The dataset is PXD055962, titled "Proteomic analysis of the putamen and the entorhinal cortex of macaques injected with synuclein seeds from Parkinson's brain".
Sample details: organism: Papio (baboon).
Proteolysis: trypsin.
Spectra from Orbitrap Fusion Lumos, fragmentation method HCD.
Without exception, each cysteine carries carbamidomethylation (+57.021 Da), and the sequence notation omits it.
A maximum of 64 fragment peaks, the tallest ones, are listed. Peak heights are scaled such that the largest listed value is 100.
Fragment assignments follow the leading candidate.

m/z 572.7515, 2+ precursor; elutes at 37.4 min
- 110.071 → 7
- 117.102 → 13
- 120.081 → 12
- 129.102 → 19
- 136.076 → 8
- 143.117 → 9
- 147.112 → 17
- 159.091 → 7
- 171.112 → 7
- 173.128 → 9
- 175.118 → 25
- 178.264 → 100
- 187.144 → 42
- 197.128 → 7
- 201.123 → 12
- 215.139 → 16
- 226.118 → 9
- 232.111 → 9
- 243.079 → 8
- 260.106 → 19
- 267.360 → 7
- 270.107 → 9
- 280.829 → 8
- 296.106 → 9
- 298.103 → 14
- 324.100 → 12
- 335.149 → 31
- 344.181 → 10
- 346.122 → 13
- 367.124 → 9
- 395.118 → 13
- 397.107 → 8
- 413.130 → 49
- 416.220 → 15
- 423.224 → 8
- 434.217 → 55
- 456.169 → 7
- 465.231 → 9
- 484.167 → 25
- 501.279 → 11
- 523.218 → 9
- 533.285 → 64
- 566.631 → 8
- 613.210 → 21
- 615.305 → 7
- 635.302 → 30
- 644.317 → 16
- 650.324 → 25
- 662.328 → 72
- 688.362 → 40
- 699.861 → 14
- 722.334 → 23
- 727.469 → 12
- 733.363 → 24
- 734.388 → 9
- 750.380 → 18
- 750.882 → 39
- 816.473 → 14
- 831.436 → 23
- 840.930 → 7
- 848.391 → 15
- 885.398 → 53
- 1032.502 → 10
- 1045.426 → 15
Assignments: y1 = 147.11; y3 = 423.22; y5 = 635.30; y6 = 722.33; y7 = 885.40; y8 = 1045.43; y8(2+) = 523.22; b2 = 260.11; y1-H2O = 129.10; a2 = 232.11; imm. F = 120.08; imm. Y = 136.08
Possible peptides:
#1 VCYSPDFEK, probability 0.99
Chemical formula: C51H73N11O17S
Explained intensity: 18%
Protein: Glutathione S-transferase (GSTM4, A0A8I5NFA6)
Precursor neutral mass: 1143.488 Da